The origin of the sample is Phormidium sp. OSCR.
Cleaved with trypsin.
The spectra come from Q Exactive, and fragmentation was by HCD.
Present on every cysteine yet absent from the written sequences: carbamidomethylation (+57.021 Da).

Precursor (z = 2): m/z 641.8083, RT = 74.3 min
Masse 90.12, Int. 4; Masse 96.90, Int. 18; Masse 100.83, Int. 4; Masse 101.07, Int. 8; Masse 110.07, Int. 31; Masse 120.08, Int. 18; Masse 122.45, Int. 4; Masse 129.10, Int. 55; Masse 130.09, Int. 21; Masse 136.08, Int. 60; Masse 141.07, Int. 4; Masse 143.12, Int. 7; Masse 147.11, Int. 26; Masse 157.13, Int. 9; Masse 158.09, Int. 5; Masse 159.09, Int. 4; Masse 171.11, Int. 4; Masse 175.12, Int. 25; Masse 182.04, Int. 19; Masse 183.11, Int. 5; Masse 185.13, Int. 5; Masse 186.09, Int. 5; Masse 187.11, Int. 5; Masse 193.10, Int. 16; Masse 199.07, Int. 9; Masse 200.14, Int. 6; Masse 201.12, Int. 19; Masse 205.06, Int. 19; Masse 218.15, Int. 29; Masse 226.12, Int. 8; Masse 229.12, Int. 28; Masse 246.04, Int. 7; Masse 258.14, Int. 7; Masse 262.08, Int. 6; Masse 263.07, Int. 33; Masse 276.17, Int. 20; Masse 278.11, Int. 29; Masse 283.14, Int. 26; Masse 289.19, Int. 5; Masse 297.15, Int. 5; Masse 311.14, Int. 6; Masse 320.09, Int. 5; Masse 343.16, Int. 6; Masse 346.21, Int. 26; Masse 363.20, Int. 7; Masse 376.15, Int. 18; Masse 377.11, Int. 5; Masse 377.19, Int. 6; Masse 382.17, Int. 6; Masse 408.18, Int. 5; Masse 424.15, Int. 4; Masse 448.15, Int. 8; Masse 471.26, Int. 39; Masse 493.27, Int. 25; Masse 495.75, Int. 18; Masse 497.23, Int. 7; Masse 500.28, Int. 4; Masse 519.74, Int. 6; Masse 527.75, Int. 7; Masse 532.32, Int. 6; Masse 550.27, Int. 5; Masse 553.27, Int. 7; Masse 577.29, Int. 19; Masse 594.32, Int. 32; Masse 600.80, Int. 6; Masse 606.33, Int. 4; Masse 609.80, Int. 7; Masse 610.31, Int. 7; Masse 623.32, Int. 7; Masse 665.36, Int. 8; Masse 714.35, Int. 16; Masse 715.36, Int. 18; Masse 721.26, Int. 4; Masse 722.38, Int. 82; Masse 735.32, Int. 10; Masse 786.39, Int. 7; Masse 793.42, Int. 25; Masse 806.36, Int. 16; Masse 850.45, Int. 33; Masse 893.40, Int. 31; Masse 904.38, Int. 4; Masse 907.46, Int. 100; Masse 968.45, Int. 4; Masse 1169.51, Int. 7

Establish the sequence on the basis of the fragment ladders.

Precursor neutral mass is 1281.602 Da (m/z 641.8083, charge state 2+).

y ions, from the C-terminus, starting at water plus a proton (19.018):
y1 147.11: +128.09 = K
y2 218.15: +71.04 = A
y3 289.19: +71.04 = A
y4 346.21: +57.02 = G
y5 493.27: +147.06 = F
y6 594.32: +101.05 = T
y7 665.36: +71.04 = A
y8 722.38: +57.02 = G
y9 793.42: +71.04 = A
y10 850.45: +57.03 = G
y11 907.46: +57.01 = G
y13 1169.51: +262.05 = a gap that could be D + M(+15.99)
From the end of the y ladder to the whole peptide (MH+): 113.10 = L/I

Reading the b ions from the N-terminus, with a proton (1.007) as the start:
b2 229.12: +228.11 = a gap that could be D + L/I, or E + V, or M + P
b3 376.15: +147.03 = M(+15.99)

Between the cleavages of b 229.12 and y 1169.51, by the precursor mass: 115.01 = D

Answer: the peptide is IDM(ox)GGAGATFGAAK, with calculated mass 1281.602 Da. The masses do not tell L from I, so that choice is not read from the ladders.

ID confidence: almost certain
Explained peaks: 907.46 (y11); 722.38 (y8); 129.10 (y1-H2O); 850.45 (y10); 263.07 (internal-DM(ox)); 594.32 (y6); 218.15 (y2); 229.12 (b2); 147.11 (y1); 346.21 (y4); 493.27 (y5); 793.42 (y9); 130.09 (y1-NH3); 205.06 (internal-M(ox)G); 201.12 (a2); 577.29 (y6-NH3); 120.08 (immonium F); 376.15 (b3); 495.75 (y12-CH4SO++); 665.36 (y7); 527.75 (y12++); 1169.51 (y13); 610.31 (prec-CH4SO++ isotope); 497.23 (b6-CH4SO); 609.80 (prec-CH4SO++); 200.14 (y2-H2O); 262.08 (internal-M(ox)GG); 186.09 (internal-GGA); 377.11 (internal-DM(ox)GG); 320.09 (internal-DM(ox)G); 289.19 (y3)